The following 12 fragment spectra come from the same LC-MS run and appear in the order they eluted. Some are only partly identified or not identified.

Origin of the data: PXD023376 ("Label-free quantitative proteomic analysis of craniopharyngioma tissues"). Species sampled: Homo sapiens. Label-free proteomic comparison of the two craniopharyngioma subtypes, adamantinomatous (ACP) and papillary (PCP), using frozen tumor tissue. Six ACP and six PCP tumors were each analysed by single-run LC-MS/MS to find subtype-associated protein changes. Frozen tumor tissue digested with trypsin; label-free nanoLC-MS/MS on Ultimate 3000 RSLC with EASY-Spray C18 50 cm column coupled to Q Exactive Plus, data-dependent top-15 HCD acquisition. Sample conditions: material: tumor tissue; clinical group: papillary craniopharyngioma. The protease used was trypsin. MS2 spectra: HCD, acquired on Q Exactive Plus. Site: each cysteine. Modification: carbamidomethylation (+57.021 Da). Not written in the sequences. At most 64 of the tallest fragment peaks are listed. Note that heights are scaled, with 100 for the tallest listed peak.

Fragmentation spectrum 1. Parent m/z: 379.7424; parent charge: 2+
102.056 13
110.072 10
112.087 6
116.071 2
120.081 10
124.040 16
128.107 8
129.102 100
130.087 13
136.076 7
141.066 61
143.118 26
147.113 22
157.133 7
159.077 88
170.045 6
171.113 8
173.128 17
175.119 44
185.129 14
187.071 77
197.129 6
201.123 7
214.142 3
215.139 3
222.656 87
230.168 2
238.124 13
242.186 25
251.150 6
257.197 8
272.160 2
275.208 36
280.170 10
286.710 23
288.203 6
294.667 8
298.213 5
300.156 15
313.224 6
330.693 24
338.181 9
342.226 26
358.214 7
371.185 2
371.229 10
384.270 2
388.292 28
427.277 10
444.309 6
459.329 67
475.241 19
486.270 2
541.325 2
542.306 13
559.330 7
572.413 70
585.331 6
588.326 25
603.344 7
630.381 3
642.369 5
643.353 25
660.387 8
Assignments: nothing assigned
Rank 1: no peptide assigned
Observed mass: 757.470 Da

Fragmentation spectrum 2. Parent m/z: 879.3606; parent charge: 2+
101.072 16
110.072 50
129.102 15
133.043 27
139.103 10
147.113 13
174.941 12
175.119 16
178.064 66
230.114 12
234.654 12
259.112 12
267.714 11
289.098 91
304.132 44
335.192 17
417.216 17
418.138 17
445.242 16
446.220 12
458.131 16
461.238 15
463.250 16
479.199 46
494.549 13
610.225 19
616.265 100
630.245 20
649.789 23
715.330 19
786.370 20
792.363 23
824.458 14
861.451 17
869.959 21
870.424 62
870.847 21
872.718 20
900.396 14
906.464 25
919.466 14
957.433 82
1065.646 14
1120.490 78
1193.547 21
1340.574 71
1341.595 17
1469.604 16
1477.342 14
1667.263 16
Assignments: 616.265 is y5, 289.098 is b2, 957.433 is y9, 1120.490 is y10, 1340.574 is y12, 110.072 is immonium H, 479.199 is y4, 133.043 is a1, 870.847 is precursor-NH3^2, 786.370 is y7, 715.330 is y6, 418.138 is b3, 101.072 is immonium Q, 1469.604 is y13, 458.131 is b4-NH3, 175.119 is y1, 900.396 is y8
Rank 1: CQEGYYGNAVHGSCR - confident
Mods: only the fixed ones; Calculated monoisotopic mass: 1756.7046 Da; Precursor mass error: +1.2 ppm; Explained intensity: 52%; Bonds covered: 10 of 14; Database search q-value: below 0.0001; Species: Homo sapiens; Observed mass: 1756.707 Da; Order not shown by the fragments: C1-Q2, G4-Y5, G12-C14

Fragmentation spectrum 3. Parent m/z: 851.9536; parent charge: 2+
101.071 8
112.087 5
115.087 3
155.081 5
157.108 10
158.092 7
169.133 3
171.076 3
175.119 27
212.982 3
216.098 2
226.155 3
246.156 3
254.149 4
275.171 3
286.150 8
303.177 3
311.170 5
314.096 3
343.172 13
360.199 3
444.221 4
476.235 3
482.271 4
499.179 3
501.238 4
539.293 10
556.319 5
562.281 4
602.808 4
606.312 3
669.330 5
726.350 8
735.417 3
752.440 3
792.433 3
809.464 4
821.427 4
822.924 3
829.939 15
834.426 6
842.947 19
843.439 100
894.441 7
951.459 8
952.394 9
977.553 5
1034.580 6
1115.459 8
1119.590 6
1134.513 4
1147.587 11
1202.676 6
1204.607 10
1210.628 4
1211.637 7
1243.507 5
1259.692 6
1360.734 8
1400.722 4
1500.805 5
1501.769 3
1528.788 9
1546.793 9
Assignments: 843.439 is precursor-NH3^2, 175.119 is y1, 842.947 is precursor-H2O^2, 343.172 is y4-NH3, 157.108 is y1-H2O, 1528.788 is b15, 286.150 is y3-NH3, 726.350 is b7, 158.092 is y1-NH3, 155.081 is internal PG, 977.553 is y9, 112.087 is immonium R-NH3, 1400.722 is b13, 246.156 is y2, 303.177 is y3, 360.199 is y4
Rank 1: GRFHGGNLFFLPGGAR - probable
Mods: none; Calculated monoisotopic mass: 1701.8852 Da; Precursor mass error: +4.4 ppm; Explained intensity: 48%; Bonds covered: 5 of 15; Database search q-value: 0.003; Species: Homo sapiens; Observed mass: 1701.893 Da; Order not shown by the fragments: G1-N7, L8-P12

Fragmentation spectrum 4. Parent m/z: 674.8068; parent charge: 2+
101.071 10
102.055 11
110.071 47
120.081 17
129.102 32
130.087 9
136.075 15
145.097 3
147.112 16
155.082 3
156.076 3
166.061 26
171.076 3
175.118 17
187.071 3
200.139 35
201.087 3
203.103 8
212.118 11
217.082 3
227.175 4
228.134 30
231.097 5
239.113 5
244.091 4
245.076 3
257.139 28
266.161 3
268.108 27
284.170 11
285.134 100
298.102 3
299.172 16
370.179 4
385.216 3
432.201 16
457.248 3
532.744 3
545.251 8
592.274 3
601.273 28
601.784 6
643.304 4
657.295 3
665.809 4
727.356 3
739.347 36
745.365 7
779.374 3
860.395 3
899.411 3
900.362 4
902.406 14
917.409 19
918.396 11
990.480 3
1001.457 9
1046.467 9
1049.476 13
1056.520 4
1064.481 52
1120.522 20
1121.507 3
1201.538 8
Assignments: 285.134 is b2, 1064.481 is y9, 110.071 is immonium H, 129.102 is y1-H2O, 601.273 is y10^2, 257.139 is a2, 917.409 is y8, 120.081 is immonium F, 147.112 is y1, 432.201 is b3, 284.170 is y2, 1046.467 is y9-H2O, 130.087 is y1-NH3, 1201.538 is y10, 545.251 is y4, 745.365 is y6, 239.113 is internal TH, 665.809 is precursor-H2O^2, 266.161 is y2-H2O, 532.744 is y9^2, 592.274 is y10-H2O^2, 860.395 is y7, 899.411 is y8-H2O, 385.216 is y3, 727.356 is y6-H2O
Rank 1: FHFGDSLCTHK - confident
Mods: only the fixed ones; Calculated monoisotopic mass: 1347.6030 Da; Precursor mass error: -2.9 ppm; Explained intensity: 53%; Bonds covered: 9 of 10; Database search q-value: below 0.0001; Species: Homo sapiens; Observed mass: 1347.599 Da; Order not shown by the fragments: S6-L7

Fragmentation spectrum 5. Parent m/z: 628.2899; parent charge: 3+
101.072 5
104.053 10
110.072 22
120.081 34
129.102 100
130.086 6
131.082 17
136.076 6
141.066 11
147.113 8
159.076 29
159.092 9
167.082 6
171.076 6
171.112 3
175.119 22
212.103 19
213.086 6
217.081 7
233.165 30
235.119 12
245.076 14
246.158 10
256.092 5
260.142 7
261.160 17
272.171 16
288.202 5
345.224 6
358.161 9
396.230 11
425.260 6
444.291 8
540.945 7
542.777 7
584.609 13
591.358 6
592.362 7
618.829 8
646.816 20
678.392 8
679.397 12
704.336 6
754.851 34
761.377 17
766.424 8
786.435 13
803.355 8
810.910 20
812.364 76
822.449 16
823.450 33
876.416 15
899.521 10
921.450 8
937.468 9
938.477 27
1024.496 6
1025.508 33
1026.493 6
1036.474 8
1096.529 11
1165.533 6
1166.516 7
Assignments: 812.364 is y13^2, 754.851 is y12^2, 120.081 is immonium F, 175.119 is y1, 646.816 is y10^2, 876.416 is y14^2, 584.609 is y14^3, 396.230 is y6^2, 104.053 is immonium M, 803.355 is y13-H2O^2, 260.142 is b2, 704.336 is y11^2
Rank 1: MKDTDNEEEIREAFR - confident
Mods: none; Calculated monoisotopic mass: 1881.8527 Da; Precursor mass error: -2.6 ppm; Explained intensity: 27%; Bonds covered: 7 of 14; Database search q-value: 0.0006; Species: Homo sapiens; Observed mass: 1881.848 Da; Order not shown by the fragments: N6-E9, I10-F14

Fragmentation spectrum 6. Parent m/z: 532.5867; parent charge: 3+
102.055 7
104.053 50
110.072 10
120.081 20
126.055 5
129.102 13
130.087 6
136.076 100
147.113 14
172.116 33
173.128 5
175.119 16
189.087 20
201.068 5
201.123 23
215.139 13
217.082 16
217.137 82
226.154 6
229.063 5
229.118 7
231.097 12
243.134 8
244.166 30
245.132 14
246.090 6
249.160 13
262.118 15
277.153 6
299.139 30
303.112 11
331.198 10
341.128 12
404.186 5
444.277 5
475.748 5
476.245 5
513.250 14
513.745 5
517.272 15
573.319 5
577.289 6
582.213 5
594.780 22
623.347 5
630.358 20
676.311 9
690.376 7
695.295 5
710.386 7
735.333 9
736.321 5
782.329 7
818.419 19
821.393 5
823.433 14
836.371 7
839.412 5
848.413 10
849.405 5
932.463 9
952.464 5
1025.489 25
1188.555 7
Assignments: 136.076 is immonium Y, 217.137 is a2, 104.053 is immonium M, 244.166 is y2, 1025.489 is y9, 201.123 is internal LS, 594.780 is y10^2, 513.250 is y9^2, 147.113 is y1, 245.132 is b2, 215.139 is internal EL-CO, 249.160 is internal LY-CO, 129.102 is y1-H2O, 110.072 is immonium H, 331.198 is y3, 676.311 is y11^2, 243.134 is internal EL, 102.055 is immonium E, 710.386 is y6, 1188.555 is y10, 130.087 is y1-NH3, 277.153 is internal LY, 226.154 is y2-H2O, 573.319 is y5, 444.277 is y4, 173.128 is internal LS-CO
Rank 1: MLYYGEEHELSPK - confident
Mods: none; Calculated monoisotopic mass: 1594.7337 Da; Precursor mass error: +2.8 ppm; Explained intensity: 56%; Bonds covered: 9 of 12; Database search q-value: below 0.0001; Species: Homo sapiens; Observed mass: 1594.738 Da; Order not shown by the fragments: M1-L2, G5-E7

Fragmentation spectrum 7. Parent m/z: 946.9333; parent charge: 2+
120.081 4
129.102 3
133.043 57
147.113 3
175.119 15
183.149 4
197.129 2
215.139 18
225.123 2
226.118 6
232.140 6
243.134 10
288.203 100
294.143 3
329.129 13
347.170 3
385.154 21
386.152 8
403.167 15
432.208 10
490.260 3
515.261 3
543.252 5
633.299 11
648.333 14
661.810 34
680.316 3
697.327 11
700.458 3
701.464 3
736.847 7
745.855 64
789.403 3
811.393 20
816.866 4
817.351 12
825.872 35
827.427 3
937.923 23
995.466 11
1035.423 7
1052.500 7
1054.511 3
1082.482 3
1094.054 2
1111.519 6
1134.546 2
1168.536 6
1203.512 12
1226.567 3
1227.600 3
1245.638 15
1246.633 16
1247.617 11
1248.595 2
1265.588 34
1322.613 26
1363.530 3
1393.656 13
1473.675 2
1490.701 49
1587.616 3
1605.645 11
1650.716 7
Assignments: 288.203 is y2, 745.855 is y14^2, 133.043 is immonium C(cam), 1490.701 is y14, 825.872 is y15^2, 661.810 is y12^2, 1265.588 is y11, 1322.613 is y12, 937.923 is precursor-H2O^2, 385.154 is b3-H2O, 811.393 is y7, 215.139 is a2, 175.119 is y1, 403.167 is b3, 648.333 is y6, 329.129 is internal CPA, 1393.656 is y13, 817.351 is y15-NH3^2, 697.327 is y13^2, 633.299 is y11^2, 1605.645 is b15, 243.134 is b2, 386.152 is internal CPAG, 736.847 is y14-H2O^2, 1650.716 is y15, 226.118 is internal PAG, 1168.536 is y10, 1111.519 is y9, 543.252 is internal PAGPGY, 816.866 is y15-H2O^2, 1082.482 is b10, 490.260 is y4, 225.123 is b2-H2O, 1473.675 is y14-NH3
Rank 1: EICPAGPGYHYSASDLR - confident
Mods: only the fixed ones; Calculated monoisotopic mass: 1891.8523 Da; Precursor mass error: -0.1 ppm; Explained intensity: 81%; Bonds covered: 12 of 16; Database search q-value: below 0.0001; Species: Homo sapiens; Observed mass: 1891.852 Da; Order not shown by the fragments: E1-I2, Y9-H10, S12-A13, S14-D15

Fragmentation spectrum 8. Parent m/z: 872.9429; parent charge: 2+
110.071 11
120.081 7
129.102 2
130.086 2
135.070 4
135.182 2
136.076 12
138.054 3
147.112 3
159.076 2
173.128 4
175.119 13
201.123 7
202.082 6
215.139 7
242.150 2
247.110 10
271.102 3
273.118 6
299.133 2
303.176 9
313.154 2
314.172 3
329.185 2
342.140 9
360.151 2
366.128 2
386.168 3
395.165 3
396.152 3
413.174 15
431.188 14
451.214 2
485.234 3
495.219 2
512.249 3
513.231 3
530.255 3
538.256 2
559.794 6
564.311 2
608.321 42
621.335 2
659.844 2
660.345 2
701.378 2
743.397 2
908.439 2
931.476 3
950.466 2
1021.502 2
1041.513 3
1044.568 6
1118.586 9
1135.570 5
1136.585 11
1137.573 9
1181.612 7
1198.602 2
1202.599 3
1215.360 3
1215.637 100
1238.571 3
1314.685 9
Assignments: 1215.637 is y11, 608.321 is y11^2, 413.174 is b5-H2O, 431.188 is b5, 175.119 is y1, 342.140 is b4-H2O, 1118.586 is y10, 120.081 is immonium F, 201.123 is internal TV, 202.082 is internal SN, 273.118 is b3, 559.794 is y10^2, 173.128 is internal TV-CO, 530.255 is b6, 513.231 is b6-NH3, 512.249 is b6-H2O, 621.335 is y5, 1198.602 is y11-NH3, 159.076 is b2, 360.151 is b4
Rank 1: ASNSAVPPATVEAFVER - confident
Mods: none; Calculated monoisotopic mass: 1743.8792 Da; Precursor mass error: -4.5 ppm; Explained intensity: 59%; Bonds covered: 8 of 16; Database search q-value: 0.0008; Species: Homo sapiens; Observed mass: 1743.871 Da; Order not shown by the fragments: A1-S2, P8-E12, A13-E16

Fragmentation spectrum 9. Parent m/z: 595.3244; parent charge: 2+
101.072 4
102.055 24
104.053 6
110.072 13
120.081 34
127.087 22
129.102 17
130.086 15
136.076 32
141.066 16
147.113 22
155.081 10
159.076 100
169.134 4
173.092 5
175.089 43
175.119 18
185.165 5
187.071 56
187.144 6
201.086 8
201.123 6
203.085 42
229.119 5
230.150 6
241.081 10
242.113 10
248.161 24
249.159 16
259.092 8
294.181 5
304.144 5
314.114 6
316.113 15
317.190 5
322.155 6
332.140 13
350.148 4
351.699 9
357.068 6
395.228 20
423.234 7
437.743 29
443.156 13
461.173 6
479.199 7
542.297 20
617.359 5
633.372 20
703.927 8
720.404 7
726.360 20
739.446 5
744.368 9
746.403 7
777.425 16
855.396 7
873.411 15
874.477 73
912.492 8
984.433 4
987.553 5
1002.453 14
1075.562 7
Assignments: 874.477 is y8, 175.089 is a2, 203.085 is b2, 120.081 is immonium F, 437.743 is y8^2, 633.372 is y5, 175.119 is y1, 777.425 is y7, 242.113 is internal PGS, 351.699 is y6-H2O^2, 720.404 is y6, 423.234 is y3, 104.053 is immonium M, 987.553 is y9, 317.190 is y5^2
Rank 1: AMLPGSPLFTR - confident
Mods: none; Calculated monoisotopic mass: 1188.6325 Da; Precursor mass error: +1.5 ppm; Explained intensity: 33%; Bonds covered: 7 of 10; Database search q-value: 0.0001; Species: Homo sapiens; Observed mass: 1188.634 Da; Order not shown by the fragments: A1-M2, P7-L8, F9-T10

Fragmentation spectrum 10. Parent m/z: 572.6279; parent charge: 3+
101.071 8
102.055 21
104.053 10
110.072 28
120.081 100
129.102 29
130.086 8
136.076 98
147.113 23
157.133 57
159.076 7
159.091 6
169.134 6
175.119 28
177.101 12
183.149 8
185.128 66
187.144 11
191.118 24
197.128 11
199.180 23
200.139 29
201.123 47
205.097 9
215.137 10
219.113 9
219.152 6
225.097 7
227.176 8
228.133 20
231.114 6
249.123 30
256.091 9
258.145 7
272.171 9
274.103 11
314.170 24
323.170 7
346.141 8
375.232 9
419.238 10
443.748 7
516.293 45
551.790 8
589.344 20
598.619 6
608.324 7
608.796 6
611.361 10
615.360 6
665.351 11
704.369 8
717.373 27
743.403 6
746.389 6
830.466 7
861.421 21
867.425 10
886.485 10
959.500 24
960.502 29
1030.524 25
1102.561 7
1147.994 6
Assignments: 120.081 is immonium F, 175.119 is y1, 110.072 is immonium H, 102.055 is immonium E, 665.351 is y11^2, 274.103 is b3, 611.361 is y5, 886.485 is y7, 375.232 is y3, 256.091 is b3-H2O, 551.790 is y9^2, 101.071 is immonium Q, 1102.561 is y9, 443.748 is y7^2, 608.324 is y10^2
Rank 1: DGTINLSEFQHVISR - confident
Mods: none; Calculated monoisotopic mass: 1714.8638 Da; Precursor mass error: -1.2 ppm; Explained intensity: 23%; Bonds covered: 8 of 14; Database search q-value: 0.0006; Species: Homo sapiens; Observed mass: 1714.862 Da; Order not shown by the fragments: D1-T3, S7-E8, F9-Q10, H11-V12, I13-S14

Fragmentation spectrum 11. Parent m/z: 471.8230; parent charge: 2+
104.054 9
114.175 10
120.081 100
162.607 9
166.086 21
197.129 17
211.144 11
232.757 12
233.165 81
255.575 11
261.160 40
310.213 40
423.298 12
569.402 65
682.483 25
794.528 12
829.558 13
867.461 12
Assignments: 120.081 is immonium F, 233.165 is a2, 569.402 is y5, 261.160 is b2, 310.213 is internal LPV, 682.483 is y6, 197.129 is internal PV, 829.558 is y7, 423.298 is internal LPVI, 211.144 is internal LP
Rank 1: LFLPVILK - probable
Mods: none; Calculated monoisotopic mass: 941.6314 Da; Precursor mass error: +0.1 ppm; Explained intensity: 81%; Bonds covered: 3 of 7; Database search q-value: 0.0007; Species: Homo sapiens; Observed mass: 941.631 Da; Order not shown by the fragments: P4-K8

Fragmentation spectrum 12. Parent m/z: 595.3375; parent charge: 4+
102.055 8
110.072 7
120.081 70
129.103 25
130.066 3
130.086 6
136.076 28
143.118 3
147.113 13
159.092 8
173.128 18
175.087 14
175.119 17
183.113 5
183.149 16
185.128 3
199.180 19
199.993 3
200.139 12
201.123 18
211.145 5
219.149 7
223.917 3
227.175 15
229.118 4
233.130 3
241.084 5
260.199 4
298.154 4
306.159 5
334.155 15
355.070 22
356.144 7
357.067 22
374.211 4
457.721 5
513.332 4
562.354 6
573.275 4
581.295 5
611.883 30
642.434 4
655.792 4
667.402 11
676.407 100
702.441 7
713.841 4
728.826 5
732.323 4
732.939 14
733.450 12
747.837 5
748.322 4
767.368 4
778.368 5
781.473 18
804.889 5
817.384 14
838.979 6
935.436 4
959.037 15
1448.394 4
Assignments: 676.407 is y12^2, 120.081 is immonium F, 611.883 is y11^2, 201.123 is internal EV-CO, 781.473 is y14^2, 175.119 is y1, 183.149 is internal PI-CO, 334.155 is b2, 959.037 is y17^2, 817.384 is b6, 732.939 is y13^2, 667.402 is y12-H2O^2, 159.092 is immonium W, 102.055 is immonium E, 356.144 is internal PEE, 562.354 is y10^2, 306.159 is a2, 457.721 is b7^2, 211.145 is internal PI, 642.434 is y6, 229.118 is internal EV, 185.128 is internal IA
Rank 1: FWKPEEPIEVIRPDIAALVR - probable
Mods: none; Calculated monoisotopic mass: 2377.3158 Da; Precursor mass error: +2.1 ppm; Explained intensity: 54%; Bonds covered: 9 of 19; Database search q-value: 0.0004; Species: Homo sapiens; Observed mass: 2377.321 Da; Order not shown by the fragments: F1-W2, P4-E6, I11-D14, I15-V19